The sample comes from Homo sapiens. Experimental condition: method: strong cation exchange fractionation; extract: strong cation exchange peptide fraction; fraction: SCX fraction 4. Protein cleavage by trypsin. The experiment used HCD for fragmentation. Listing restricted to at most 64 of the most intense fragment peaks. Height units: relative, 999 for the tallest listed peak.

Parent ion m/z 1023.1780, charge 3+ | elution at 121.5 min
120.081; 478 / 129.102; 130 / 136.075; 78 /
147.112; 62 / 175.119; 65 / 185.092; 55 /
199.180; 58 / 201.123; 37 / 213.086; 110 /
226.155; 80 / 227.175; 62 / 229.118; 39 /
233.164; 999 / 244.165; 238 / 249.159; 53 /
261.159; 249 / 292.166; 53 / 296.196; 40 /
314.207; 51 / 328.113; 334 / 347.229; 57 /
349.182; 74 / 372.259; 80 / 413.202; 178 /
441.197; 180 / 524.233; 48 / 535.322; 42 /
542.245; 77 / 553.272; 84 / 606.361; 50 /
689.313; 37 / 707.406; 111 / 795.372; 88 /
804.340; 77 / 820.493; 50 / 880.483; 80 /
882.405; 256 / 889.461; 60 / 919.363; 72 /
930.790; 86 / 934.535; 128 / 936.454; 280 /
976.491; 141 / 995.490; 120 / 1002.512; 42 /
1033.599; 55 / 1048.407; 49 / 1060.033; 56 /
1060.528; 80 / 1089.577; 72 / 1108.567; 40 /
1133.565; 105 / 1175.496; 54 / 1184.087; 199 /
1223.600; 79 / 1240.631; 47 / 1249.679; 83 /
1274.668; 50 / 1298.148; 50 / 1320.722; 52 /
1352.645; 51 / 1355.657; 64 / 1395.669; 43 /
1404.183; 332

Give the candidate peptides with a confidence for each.
FIPDDITFDDEPKDVASEVNLTAYKPK
Confidence: firm, 99%

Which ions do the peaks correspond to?
- 120.081: immonium F
- 129.102: y1-H2O
- 136.075: immonium Y
- 147.112: y1
- 185.092: int PD-CO
- 201.123: int DI-CO
- 213.086: int PD
- 226.155: y2-H2O
- 229.118: int DI
- 233.164: a2
- 244.165: y2
- 261.159: b2
- 292.166: int YK
- 328.113: int PDD
- 372.259: y3
- 441.197: int IPDD
- 535.322: y4
- 542.245: int PDDIT
- 606.361: y5
- 689.313: int PDDITF
- 707.406: y6
- 820.493: y7
- 880.483: y16^2+
- 934.535: y8
- 936.454: y25^3+
- 1002.512: y18^2+
- 1033.599: y9
- 1060.033: y19^2+
- 1060.528: y19^2+ iso1
- 1133.565: y20^2+
- 1184.087: y21^2+
- 1240.631: y22^2+
- 1249.679: y11
- 1298.148: y23^2+
- 1320.722: y12
- 1355.657: y24^2+
- 1395.669: y25-NH3^2+
- 1404.183: y25^2+